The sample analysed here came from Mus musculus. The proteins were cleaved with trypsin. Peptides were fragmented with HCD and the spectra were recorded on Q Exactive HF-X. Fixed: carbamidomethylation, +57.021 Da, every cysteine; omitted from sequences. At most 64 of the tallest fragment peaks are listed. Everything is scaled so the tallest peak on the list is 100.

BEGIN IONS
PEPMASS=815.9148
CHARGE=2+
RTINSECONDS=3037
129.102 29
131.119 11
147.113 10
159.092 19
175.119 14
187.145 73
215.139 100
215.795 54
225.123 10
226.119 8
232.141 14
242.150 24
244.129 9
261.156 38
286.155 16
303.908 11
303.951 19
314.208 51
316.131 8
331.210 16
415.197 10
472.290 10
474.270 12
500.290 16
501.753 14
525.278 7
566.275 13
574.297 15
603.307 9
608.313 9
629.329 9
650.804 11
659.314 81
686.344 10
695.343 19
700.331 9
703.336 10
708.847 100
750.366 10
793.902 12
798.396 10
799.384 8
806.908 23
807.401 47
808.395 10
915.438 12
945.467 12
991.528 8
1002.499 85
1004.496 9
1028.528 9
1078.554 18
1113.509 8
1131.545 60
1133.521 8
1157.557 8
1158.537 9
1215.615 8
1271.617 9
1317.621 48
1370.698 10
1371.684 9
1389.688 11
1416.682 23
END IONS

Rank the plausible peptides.
IQSSHSFQLENVNK - firm, 99%

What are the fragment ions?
[(807.401, "parent-NH3 2+"), (261.156, "y2"), (129.102, "y1-H2O"), (242.150, "b2"), (806.908, "parent-H2O 2+"), (695.343, "y12 2+"), (1078.554, "y9"), (474.270, "y4"), (915.438, "b8"), (1389.688, "y12"), (750.366, "y13-H2O 2+"), (686.344, "y12-H2O 2+"), (225.123, "b2-NH3"), (147.113, "y1"), (1371.684, "y12-H2O"), (1271.617, "b11"), (1028.528, "b9"), (608.313, "y10 2+"), (603.307, "y5"), (244.129, "y2-NH3"), (1215.615, "y10"), (991.528, "y8"), (1157.557, "b10")]
Apparently also in the isolation window: TIVWEGKNENEVGR, 2+, precursor 815.91. Ions: y1 175.119, b2 215.139, y2 232.141, b3 314.208, y3 331.210, b4 500.290, y5 574.297, b5 629.329, y6 703.336, y9 1002.499, y10 1131.545, y11 1317.621, y12 1416.682